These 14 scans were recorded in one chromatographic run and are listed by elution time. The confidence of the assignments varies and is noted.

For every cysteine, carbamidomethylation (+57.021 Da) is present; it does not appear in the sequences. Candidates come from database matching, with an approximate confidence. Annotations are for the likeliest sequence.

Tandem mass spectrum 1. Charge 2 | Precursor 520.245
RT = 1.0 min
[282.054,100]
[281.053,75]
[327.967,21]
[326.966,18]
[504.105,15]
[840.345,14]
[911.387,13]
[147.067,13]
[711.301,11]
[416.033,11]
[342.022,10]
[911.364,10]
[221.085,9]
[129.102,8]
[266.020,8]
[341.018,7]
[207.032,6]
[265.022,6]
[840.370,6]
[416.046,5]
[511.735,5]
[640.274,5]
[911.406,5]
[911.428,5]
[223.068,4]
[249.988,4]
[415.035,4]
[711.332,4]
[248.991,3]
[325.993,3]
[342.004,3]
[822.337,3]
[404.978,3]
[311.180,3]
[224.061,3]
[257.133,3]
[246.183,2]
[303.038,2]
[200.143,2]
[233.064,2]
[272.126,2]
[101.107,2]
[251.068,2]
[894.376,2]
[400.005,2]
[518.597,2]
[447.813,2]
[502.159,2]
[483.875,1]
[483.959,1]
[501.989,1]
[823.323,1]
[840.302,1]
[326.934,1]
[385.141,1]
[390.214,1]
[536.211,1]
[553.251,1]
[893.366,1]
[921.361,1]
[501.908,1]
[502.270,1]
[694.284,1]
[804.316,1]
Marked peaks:
  390.21 y3
  553.25 y4
  640.27 y5
  711.30 y6
  840.35 y7
  911.39 y8
  200.14 b2
  536.21 y4-NH3
  694.28 y6-NH3
  822.34 y7-H2O
  823.32 y7-NH3
  893.37 y8-H2O
  894.38 y8-NH3
  311.18 b3-H2O
  101.11 a1
  511.74 precursor-NH3^2
Best hit: KAEASM(+31.99)SQR
Reliability: 40%

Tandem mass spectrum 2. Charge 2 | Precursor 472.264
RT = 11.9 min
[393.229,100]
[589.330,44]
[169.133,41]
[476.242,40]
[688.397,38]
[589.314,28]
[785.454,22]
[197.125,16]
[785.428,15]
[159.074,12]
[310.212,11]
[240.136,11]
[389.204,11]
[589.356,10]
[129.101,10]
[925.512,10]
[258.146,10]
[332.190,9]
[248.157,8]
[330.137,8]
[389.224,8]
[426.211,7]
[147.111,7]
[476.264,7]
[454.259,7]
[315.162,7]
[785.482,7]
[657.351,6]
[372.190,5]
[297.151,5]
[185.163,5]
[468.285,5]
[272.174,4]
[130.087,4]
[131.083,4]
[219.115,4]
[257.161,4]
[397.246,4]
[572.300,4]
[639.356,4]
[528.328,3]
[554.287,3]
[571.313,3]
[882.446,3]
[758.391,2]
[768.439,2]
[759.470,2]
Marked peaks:
  147.11 y1
  332.19 y3
  389.22 y4
  476.24 y5
  589.33 y6
  688.40 y7
  785.45 y8
  393.23 y8^2
  159.07 b2
  468.29 b5
  129.10 y1-H2O
  130.09 y1-NH3
  257.16 y2-H2O
  258.15 y2-NH3
  315.16 y3-NH3
  372.19 y4-NH3
  571.31 y6-H2O
  572.30 y6-NH3
  768.44 y8-NH3
  131.08 a2
  169.13 PV-CO internal
  197.13 PV internal
  310.21 PVL internal
  330.14 SGGQ internal
  397.25 SPVL internal
  454.26 PVLSG internal
Best hit: ASPVLSGGQK
Reliability: 99%
Calculated mass: 942.5134 Da; Cleavages seen: 7 of 9; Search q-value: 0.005; Order taken from the database: A1-S2, G8-Q9

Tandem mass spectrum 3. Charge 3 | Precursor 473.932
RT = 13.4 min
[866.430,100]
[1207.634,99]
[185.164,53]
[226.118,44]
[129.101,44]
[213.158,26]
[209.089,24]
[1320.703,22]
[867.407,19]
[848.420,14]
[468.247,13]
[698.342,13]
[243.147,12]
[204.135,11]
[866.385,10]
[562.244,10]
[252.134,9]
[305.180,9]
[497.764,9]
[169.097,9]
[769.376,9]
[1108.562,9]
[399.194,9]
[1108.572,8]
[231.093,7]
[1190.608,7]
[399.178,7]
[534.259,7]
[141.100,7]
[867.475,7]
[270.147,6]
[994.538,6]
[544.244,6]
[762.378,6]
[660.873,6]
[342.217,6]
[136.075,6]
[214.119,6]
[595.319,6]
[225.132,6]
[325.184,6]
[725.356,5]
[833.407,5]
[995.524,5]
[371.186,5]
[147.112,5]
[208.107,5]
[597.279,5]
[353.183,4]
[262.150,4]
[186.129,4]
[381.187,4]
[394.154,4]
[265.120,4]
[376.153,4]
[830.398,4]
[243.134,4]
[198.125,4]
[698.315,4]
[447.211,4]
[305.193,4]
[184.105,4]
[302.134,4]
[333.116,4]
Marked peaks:
  147.11 y1
  204.14 y2
  305.18 y3
  468.25 y4
  597.28 y5
  698.34 y6
  769.38 y7
  866.43 y8
  994.54 y9
  497.76 y9^2
  1108.56 y10
  1207.63 y11
  1320.70 y12
  660.87 y12^2
  213.16 b2
  129.10 y1-H2O
  226.12 y4-NH3^2
  848.42 y8-H2O
  1190.61 y11-NH3
  595.32 y11-H2O^2
  185.16 a2
  141.10 PA-CO internal
  169.10 PA internal
  214.12 VN internal
  243.15 NK internal
  252.13 PAT-H2O internal
  265.12 YT internal
  270.15 PAT internal
  302.13 ATE internal
  342.22 VNK internal
  399.19 PATE internal
  562.24 PATEY internal
  136.08 Imm-Y
Best hit: VIVNKPATEYTGK
Reliability: 99%
Calculated mass: 1418.7769 Da; Cleavages seen: 12 of 12; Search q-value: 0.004; Order taken from the database: none

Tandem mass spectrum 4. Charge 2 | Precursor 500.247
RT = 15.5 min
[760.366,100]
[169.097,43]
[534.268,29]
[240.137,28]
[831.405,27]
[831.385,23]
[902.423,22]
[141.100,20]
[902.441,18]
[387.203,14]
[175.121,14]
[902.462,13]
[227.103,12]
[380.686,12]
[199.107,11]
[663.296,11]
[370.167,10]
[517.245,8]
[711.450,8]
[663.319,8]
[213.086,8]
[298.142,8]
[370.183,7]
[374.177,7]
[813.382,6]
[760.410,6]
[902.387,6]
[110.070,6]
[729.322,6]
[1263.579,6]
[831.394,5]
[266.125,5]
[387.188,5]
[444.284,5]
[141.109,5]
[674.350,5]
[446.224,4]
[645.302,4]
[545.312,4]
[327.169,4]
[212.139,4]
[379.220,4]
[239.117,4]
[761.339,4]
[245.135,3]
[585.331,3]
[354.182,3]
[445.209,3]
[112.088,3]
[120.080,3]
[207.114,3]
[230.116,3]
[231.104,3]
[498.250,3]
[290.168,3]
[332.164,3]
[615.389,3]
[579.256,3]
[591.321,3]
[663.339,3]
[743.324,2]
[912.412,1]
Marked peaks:
  175.12 y1
  387.20 y3
  534.27 y4
  663.32 y5
  332.16 y5^2
  760.37 y6
  380.69 y6^2
  831.39 y7
  902.44 y8
  169.10 b2
  240.14 b3
  370.17 y3-NH3
  517.25 y4-NH3
  645.30 y5-H2O
  743.32 y6-NH3
  813.38 y7-H2O
  141.10 a2
  212.14 a3
  199.11 PE-CO internal
  213.09 PD internal
  227.10 PE internal
  298.14 APE internal
  374.18 PEF internal
  445.21 APEF internal
  112.09 Imm-R-NH3
  120.08 Imm-F
Best hit: PAAPEFPDR
Reliability: 99%
Calculated mass: 998.4821 Da; Cleavages seen: 7 of 8; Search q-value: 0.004; Order taken from the database: P7-D8

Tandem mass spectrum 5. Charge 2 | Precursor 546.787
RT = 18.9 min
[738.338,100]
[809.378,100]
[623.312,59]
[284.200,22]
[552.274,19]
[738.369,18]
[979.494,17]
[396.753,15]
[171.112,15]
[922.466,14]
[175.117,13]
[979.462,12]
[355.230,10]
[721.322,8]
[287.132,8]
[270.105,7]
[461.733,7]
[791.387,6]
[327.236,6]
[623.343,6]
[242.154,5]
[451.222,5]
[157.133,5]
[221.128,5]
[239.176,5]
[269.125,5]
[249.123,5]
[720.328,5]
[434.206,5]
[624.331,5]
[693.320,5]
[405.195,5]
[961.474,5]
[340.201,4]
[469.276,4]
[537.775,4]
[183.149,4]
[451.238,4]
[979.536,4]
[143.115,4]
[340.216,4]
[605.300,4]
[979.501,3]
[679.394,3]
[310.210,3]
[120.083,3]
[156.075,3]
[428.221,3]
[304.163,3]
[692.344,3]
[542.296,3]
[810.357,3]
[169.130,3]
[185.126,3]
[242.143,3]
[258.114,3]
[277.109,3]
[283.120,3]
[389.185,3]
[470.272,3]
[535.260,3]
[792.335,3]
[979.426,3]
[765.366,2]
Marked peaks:
  175.12 y1
  304.16 y2
  451.22 y3
  552.27 y4
  623.31 y5
  738.34 y6
  809.38 y7
  405.20 y7^2
  922.47 y8
  461.73 y8^2
  979.49 y9
  171.11 b2
  284.20 b3
  355.23 b4
  470.27 b5
  287.13 y2-NH3
  434.21 y3-NH3
  535.26 y4-NH3
  605.30 y5-H2O
  720.33 y6-H2O
  721.32 y6-NH3
  791.39 y7-H2O
  792.34 y7-NH3
  961.47 y9-H2O
  624.33 b7-H2O
  143.12 a2
  327.24 a4
  537.78 precursor-H2O^2
  157.13 LA-CO internal
  185.13 LA internal
  221.13 TF-CO internal
  242.15 GLA internal
  249.12 TF internal
  120.08 Imm-F
Best hit: LGLAN(+0.98)ATFER
Reliability: 99%
Calculated mass: 1091.5611 Da; Cleavages seen: 9 of 9; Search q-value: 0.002; Order taken from the database: none

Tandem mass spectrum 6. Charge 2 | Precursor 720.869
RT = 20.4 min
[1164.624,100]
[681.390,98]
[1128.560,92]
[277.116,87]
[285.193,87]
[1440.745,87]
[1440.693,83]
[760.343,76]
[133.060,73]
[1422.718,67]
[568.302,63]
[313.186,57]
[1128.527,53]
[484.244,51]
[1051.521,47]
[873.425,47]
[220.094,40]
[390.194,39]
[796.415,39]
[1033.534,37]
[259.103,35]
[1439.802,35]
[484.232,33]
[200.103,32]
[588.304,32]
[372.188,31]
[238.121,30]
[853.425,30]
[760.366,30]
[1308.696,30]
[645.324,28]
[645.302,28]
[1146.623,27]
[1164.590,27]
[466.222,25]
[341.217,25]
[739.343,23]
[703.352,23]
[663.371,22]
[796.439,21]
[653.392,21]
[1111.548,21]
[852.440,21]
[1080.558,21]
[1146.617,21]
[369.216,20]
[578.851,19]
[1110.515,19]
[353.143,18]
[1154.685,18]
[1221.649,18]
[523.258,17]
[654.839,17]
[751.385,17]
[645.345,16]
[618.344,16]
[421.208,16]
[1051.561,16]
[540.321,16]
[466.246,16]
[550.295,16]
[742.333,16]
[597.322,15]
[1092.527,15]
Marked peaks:
  133.06 y1
  220.09 y2
  277.12 y3
  390.19 y4
  588.30 y6
  645.32 y7
  760.34 y8
  873.43 y9
  1128.56 y12
  200.10 b3
  313.19 b4
  568.30 b7
  681.39 b8
  796.42 b9
  853.43 b10
  1051.56 b12
  1164.62 b13
  1221.65 b14
  1308.70 b15
  259.10 y3-H2O
  372.19 y4-H2O
  742.33 y8-H2O
  1110.52 y12-H2O
  1111.55 y12-NH3
  550.30 b7-H2O
  663.37 b8-H2O
  1033.53 b12-H2O
  1146.62 b13-H2O
  285.19 a4
  540.32 a7
  653.39 a8
  1440.75 precursor
  369.22 LPSA internal
  484.24 PSAID internal
Best hit: AAGLPSAIDGPTIGSN
Reliability: 99%
Calculated mass: 1439.7256 Da; Cleavages seen: 10 of 15; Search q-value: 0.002; Order taken from the database: A1-G3, P5-A7, P11-T12

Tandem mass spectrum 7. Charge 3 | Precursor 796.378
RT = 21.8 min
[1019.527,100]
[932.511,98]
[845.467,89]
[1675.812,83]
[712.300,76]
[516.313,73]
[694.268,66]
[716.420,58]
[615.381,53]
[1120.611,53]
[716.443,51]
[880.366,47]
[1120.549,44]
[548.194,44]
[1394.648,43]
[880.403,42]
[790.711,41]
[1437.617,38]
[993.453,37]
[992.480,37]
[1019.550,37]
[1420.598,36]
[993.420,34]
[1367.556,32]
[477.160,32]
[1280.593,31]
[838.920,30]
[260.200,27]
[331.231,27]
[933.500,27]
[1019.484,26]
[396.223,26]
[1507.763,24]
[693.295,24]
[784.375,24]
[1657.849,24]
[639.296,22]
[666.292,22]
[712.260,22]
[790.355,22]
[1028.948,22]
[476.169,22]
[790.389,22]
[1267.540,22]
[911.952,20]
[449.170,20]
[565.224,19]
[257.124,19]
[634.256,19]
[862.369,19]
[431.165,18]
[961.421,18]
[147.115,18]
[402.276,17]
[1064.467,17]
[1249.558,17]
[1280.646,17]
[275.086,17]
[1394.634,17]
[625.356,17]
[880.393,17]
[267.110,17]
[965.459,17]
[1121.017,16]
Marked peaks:
  147.12 y1
  260.20 y2
  331.23 y3
  402.28 y4
  516.31 y5
  615.38 y6
  716.42 y7
  845.47 y8
  932.51 y9
  1019.53 y10
  1120.61 y11
  1280.59 y12
  1394.65 y13
  1507.76 y14
  1675.81 y16
  911.95 y17^2
  565.22 b5
  712.30 b6
  880.39 b8
  993.45 b9
  1267.54 b11
  1657.85 y16-H2O
  1121.02 y21-H2O^2
  476.17 b4-H2O
  477.16 b4-NH3
  548.19 b5-NH3
  694.27 b6-H2O
  862.37 b8-H2O
  1249.56 b11-H2O
  1437.62 b13-H2O
  965.46 a9
  790.39 precursor-H2O^3
  790.71 precursor-NH3^3
  257.12 NAA internal
  396.22 PAIN internal
  933.50 y9 M+1
Best hit: QN(+0.98)SYAFPAINCTSSETVNAAIK
Reliability: 98%
Calculated mass: 2386.1111 Da; Cleavages seen: 16 of 21; Order taken from the database: Q1-A5, P7-A8

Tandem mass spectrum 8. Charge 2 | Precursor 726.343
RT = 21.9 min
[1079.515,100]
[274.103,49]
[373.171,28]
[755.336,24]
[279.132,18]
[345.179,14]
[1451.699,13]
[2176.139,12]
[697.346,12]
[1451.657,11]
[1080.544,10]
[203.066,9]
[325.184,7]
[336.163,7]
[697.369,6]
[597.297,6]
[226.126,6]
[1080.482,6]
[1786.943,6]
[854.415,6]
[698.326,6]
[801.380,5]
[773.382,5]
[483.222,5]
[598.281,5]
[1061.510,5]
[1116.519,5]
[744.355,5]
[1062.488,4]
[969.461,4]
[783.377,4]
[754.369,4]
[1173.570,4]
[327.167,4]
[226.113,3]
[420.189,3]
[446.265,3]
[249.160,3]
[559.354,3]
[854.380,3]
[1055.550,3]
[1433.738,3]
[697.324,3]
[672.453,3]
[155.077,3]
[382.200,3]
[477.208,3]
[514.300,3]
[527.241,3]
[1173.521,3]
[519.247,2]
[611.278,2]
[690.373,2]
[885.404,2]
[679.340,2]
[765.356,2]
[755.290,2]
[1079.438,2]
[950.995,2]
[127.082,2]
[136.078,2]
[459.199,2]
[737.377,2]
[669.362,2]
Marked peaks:
  279.13 y2
  336.16 y3
  483.22 y4
  611.28 y5
  698.33 y6
  755.34 y7
  854.42 y8
  1079.52 y10
  203.07 b2
  274.10 b3
  373.17 b4
  598.28 b6
  697.35 b7
  754.37 b8
  969.46 b10
  1116.52 b11
  1173.57 b12
  1061.51 y10-H2O
  1062.49 y10-NH3
  679.34 b7-H2O
  345.18 a4
  669.36 a7
  325.18 VPQ internal
  420.19 GSQF internal
  597.30 PQVGSQ internal
  136.08 Imm-Y
Best hit: SDAVPQVGSQFGPY
Reliability: 99%
Calculated mass: 1450.6729 Da; Cleavages seen: 10 of 13; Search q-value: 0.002; Order taken from the database: S1-D2, P5-Q6, P13-Y14

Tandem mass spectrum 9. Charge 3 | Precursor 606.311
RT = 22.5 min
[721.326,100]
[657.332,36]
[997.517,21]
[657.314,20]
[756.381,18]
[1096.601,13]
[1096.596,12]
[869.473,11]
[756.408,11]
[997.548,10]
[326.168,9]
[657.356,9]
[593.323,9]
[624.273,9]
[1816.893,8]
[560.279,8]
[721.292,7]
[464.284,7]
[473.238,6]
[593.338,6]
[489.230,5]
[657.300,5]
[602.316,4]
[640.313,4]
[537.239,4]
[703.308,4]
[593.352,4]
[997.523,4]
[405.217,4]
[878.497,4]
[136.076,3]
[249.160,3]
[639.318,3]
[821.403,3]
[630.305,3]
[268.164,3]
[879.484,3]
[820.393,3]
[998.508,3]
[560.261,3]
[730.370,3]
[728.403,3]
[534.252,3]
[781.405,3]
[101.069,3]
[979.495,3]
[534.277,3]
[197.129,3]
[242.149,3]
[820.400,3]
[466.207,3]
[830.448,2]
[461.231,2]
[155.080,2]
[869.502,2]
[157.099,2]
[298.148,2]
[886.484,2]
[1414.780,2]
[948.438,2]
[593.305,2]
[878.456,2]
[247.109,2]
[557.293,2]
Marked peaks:
  466.21 y4
  537.24 y5
  624.27 y6
  721.33 y7
  820.40 y8
  948.44 y9
  155.08 b2
  268.16 b3
  464.28 b5
  593.32 b6
  756.38 b7
  869.47 b8
  997.55 b9
  1096.60 b10
  473.24 y5-CH4SO
  560.28 y6-CH4SO
  657.33 y7-CH4SO
  703.31 y7-H2O
  979.50 b9-H2O
  728.40 a7
  1816.89 precursor
  197.13 PV internal
  242.15 LQ internal
  326.17 PVE internal
  405.22 YLQ internal
  489.23 PVEY internal
  534.25 EYLQ internal
  602.32 PVEYL internal
  730.37 PVEYLQ internal
  101.07 Imm-Q
  136.08 Imm-Y
Best hit: PGLPVEYLQVPSASM(+15.99)GR
Reliability: 99%
Calculated mass: 1815.9189 Da; Cleavages seen: 11 of 16; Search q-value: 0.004; Order taken from the database: P1-G2, P4-V5, S14-R17

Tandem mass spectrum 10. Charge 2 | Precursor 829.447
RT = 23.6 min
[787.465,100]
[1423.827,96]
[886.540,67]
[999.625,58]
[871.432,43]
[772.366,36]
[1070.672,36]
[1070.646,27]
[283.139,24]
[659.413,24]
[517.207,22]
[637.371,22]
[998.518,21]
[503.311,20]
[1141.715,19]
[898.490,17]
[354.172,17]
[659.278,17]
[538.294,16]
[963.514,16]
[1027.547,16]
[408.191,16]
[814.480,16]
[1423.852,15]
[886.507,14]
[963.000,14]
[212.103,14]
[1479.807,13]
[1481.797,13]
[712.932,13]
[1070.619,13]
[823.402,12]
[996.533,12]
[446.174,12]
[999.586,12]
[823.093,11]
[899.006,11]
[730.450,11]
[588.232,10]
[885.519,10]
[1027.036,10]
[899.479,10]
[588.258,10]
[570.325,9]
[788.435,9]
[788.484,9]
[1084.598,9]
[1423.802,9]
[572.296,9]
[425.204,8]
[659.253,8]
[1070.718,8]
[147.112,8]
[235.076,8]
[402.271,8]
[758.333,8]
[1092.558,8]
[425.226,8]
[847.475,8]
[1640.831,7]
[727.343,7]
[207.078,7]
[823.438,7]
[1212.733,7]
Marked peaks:
  147.11 y1
  402.27 y4
  503.31 y5
  659.41 y7
  730.45 y8
  787.47 y9
  886.54 y10
  999.63 y11
  1070.65 y12
  1141.72 y13
  1212.73 y14
  1423.83 y16
  235.08 b2
  446.17 b4
  517.21 b5
  588.23 b6
  659.28 b7
  772.37 b8
  871.43 b9
  207.08 a2
  212.10 PN internal
  283.14 PNA internal
  354.17 PNAA internal
  538.29 PNAAAL internal
Best hit: AM(+31.99)PNAAALVGAGVTALAK
Reliability: 90%
Calculated mass: 1656.8869 Da; Cleavages seen: 12 of 17; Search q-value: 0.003; Order taken from the database: A1-M2, P3-N4, G12-V13, A15-A17

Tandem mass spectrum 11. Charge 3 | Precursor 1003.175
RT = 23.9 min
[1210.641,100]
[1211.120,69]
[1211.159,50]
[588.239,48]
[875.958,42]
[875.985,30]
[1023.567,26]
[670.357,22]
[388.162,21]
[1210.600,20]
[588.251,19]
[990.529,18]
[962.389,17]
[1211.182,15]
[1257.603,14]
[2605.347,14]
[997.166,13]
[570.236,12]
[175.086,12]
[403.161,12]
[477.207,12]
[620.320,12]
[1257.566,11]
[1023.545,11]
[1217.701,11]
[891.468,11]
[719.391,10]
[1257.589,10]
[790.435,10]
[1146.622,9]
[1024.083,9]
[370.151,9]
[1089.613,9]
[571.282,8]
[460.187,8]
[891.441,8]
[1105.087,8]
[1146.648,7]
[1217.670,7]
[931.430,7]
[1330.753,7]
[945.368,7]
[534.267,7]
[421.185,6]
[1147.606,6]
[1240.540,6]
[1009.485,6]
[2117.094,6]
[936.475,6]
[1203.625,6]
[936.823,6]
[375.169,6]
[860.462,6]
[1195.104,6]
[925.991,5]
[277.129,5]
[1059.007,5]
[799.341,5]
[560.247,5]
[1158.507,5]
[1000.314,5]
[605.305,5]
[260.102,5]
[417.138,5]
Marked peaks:
  620.32 y6
  719.39 y7
  790.44 y8
  891.47 y9
  990.53 y10
  1089.61 y11
  1146.65 y12
  1217.67 y13
  1330.75 y14
  875.96 y18^2
  1023.57 y21^2
  1105.09 y22^2
  1210.64 y24^2
  2605.35 y26
  936.48 y27^3
  403.16 b3
  460.19 b4
  588.24 b5
  799.34 b7
  962.39 b8
  1158.51 b10
  1257.59 b11
  931.43 b17^2
  1009.49 b19^2
  2117.09 b20
  1059.01 b20^2
  570.24 b5-H2O
  945.37 b8-NH3
  1240.54 b11-NH3
  1257.60 b25-H2O^2
  375.17 a3
  560.25 a5
  997.17 precursor-H2O^3
  260.10 W(+15.99)G internal
  388.16 W(+15.99)GQ internal
  421.19 PGHE internal
  534.27 PGHEI internal
  571.28 PNYPV internal
  605.31 PGHEIA internal
  670.36 PNYPVV internal
  936.82 y27^3 M+1
  1024.08 y21^2 M+1
  1211.16 y24^2 M+1
Best hit: AEW(+15.99)GQPNYPVVPGHEIAGVVTAVGSEVTK
Reliability: 70%

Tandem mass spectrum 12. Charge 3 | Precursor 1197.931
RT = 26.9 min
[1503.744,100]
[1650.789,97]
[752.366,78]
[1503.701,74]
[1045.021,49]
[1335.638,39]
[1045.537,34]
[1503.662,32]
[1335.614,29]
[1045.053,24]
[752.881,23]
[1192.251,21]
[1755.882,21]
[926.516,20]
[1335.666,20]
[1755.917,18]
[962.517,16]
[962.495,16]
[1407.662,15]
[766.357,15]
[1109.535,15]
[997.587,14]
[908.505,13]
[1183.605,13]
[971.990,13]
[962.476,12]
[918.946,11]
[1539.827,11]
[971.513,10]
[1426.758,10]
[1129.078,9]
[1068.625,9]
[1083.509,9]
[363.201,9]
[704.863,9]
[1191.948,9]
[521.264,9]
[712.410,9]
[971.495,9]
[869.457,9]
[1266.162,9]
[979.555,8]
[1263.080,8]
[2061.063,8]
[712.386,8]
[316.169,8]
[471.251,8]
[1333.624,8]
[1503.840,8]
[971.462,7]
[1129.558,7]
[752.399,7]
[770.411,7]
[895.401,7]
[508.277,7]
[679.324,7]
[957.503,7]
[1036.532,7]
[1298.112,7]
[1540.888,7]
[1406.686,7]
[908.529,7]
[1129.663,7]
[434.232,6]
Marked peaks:
  363.20 y3
  434.23 y4
  521.26 y5
  679.32 y7
  766.36 y8
  895.40 y9
  1109.54 y11
  1335.64 y13
  1406.69 y14
  1503.74 y15
  752.37 y15^2
  1650.79 y16
  918.95 y17^2
  1083.51 y20^2
  1298.11 y25^2
  1333.62 y26^2
  471.25 b6
  712.41 b9
  926.52 b11
  997.59 b12
  1068.63 b13
  1183.61 b14
  1426.76 b17
  1539.83 b18
  1755.92 b20
  908.53 b11-H2O
  979.56 b12-H2O
  1191.95 precursor-H2O^3
  1192.25 precursor-NH3^3
  316.17 FPA internal
  508.28 PAPEL internal
Best hit: TGAAGIGLATLAADGSVLDTWFPAPELTESGTSATSR
Reliability: 99%
Calculated mass: 3590.7740 Da; Cleavages seen: 20 of 36; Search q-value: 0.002; Order taken from the database: T1-I6, G7-A9, T10-L11, G15-V17, D19-T20, P25-E26, L27-T28, G31-T32, T35-R37

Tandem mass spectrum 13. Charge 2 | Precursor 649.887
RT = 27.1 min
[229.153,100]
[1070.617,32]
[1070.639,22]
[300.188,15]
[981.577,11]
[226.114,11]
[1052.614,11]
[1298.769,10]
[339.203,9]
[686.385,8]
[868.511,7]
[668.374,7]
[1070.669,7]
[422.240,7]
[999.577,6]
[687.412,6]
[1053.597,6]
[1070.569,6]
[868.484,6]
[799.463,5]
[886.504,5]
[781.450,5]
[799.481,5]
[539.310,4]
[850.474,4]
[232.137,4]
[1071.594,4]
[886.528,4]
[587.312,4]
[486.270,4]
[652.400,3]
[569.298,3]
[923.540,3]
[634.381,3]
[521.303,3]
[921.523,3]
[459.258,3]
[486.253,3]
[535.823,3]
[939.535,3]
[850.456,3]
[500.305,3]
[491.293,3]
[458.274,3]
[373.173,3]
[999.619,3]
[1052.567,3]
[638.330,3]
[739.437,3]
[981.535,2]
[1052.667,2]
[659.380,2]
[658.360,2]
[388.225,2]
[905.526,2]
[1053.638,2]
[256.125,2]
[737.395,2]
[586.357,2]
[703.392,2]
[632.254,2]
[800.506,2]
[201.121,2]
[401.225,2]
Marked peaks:
  229.15 y2
  300.19 y3
  500.31 y5
  486.27 b4
  587.31 b5
  686.39 b6
  799.46 b7
  886.50 b8
  999.58 b9
  1070.62 b10
  569.30 b5-H2O
  668.37 b6-H2O
  781.45 b7-H2O
  868.48 b8-H2O
  981.58 b9-H2O
  1052.61 b10-H2O
  1053.60 b10-NH3
  458.27 a4
  1298.77 precursor
  201.12 TV internal
  226.11 PQ internal
  339.20 PQL internal
  539.31 PQLTV internal
  652.40 PQLTVL internal
Best hit: FPQLTVLSIAPL
Reliability: 99%
Calculated mass: 1297.7646 Da; Cleavages seen: 7 of 11; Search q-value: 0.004; Order taken from the database: F1-L4, P11-L12

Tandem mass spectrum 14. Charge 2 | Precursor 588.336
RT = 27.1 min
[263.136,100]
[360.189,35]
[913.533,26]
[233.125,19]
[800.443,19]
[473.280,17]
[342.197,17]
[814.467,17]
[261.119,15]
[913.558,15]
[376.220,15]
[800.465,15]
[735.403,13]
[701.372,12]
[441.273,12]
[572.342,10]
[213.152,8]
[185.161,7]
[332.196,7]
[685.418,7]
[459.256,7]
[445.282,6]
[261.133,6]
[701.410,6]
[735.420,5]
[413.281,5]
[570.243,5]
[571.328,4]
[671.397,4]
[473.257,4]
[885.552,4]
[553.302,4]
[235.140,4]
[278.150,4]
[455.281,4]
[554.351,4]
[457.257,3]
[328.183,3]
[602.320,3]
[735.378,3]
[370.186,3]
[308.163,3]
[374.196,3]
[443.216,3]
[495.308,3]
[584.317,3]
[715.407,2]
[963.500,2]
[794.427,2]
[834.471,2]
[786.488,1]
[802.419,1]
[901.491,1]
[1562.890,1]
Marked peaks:
  263.14 y2
  376.22 y3
  735.40 y6
  834.47 y7
  963.50 y8
  213.15 b2
  342.20 b3
  441.27 b4
  701.37 b6
  800.47 b7
  913.53 b8
  185.16 a2
  233.13 PY-CO internal
  261.12 PY internal
  360.19 VPY internal
  459.26 VPYV internal
Best hit: VIEVPYVLPF
Reliability: 99%
Calculated mass: 1174.6638 Da; Cleavages seen: 6 of 9; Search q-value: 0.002; Order taken from the database: V1-I2, P5-Y6, P9-F10

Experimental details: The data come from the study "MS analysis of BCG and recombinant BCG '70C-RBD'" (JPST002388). The study checks expression of a recombinant fusion protein (MPB70 C-terminal region with the SARS-CoV-2 spike receptor-binding domain) in Mycobacterium bovis BCG. Culture filtrate and cell lysate of parental BCG and recombinant BCG 70C-RBD were separated by SDS-PAGE, and bands near 40 and 60 kDa were analysed by LC-MS/MS. Recorded for this sample: organism: Mycobacterium bovis BCG; medium: Sauton medium; extract: SDS-PAGE gel band, in-gel trypsin digest. The sample was digested using trypsin. MS instrument: TripleTOF 5600.